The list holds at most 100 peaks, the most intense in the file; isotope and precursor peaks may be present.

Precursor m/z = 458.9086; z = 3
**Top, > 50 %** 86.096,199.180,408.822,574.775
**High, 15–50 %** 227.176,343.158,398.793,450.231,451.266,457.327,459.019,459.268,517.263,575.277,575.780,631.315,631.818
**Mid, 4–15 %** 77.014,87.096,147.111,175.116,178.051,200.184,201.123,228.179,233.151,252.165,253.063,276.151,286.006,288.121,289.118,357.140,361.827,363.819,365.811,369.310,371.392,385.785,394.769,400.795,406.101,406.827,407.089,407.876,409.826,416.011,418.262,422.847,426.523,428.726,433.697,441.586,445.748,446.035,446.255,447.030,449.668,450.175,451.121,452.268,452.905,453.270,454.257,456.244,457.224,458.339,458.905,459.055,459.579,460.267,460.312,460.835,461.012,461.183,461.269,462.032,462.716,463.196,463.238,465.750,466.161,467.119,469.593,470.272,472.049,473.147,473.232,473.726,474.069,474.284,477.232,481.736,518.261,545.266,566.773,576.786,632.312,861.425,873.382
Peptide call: IIDATSSGPKEEK - strong
Elemental formula: C58H99N15O23
Intensity explained: 40%
Cleavages seen: 7 of 12
Precursor neutral mass: 1373.704 Da
Assigned peaks:
574.775	y11^2+
86.096	immonium L/I
199.180	a2
575.277	y11^2+ isotope
631.315	y12^2+
227.176	b2
517.263	y10^2+
631.818	y12^2+ isotope
575.780	y11^2+ 2nd isotope
473.232	y9-NH3^2+
200.184	a2 isotope
481.736	y9^2+
147.111	y1
861.425	y8
228.179	b2 isotope
276.151	y2
452.905	prec-H2O^3+
458.905	prec^3+

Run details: Digestion: trypsin. MS/MS fragmentation: CID.